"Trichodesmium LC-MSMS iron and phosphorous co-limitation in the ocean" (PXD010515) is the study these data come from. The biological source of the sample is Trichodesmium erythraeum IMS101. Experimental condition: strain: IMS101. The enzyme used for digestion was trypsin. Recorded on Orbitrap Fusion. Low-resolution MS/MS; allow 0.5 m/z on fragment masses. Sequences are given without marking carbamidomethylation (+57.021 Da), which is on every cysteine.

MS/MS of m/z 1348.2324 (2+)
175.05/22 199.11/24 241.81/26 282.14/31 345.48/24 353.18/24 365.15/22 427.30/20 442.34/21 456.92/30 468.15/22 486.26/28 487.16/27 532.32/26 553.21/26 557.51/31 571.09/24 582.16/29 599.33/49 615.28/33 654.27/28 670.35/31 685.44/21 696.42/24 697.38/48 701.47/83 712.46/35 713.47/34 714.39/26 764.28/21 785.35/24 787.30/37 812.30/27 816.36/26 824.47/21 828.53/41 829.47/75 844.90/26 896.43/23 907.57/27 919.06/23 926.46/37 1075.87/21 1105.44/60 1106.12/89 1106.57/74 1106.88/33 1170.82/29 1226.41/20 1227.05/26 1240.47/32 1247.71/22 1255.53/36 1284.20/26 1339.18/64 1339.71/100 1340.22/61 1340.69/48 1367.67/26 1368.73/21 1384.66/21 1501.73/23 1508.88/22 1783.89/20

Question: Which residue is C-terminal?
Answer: Arginine (R)

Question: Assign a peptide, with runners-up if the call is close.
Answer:
  ELQDIIAILGLDELSEDDRLVVAR (99%)

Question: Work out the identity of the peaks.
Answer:
- y1 +R, 175.05
- y5, 557.51
- y7 +DR, 828.53
- y12++, 701.47
- y20++, 1106.12
- y22++ +QD, 1227.05
- y23++ +L, 1284.20
- b4, 486.26
- b5 +I, 599.33
- b6 +I, 712.46
- b8 +AI, 896.43
- y4-NH3, 427.30
- y6-NH3, 696.42
- y12-NH3, 1384.66
- b3-H2O, 353.18
- b4-H2O, 468.15
- b5-NH3, 582.16
- a14, 1508.88
- precursor-H2O++, 1339.71

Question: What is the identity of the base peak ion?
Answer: mz=1339.71; ion=precursor-H2O++; description=the whole peptide after loss of water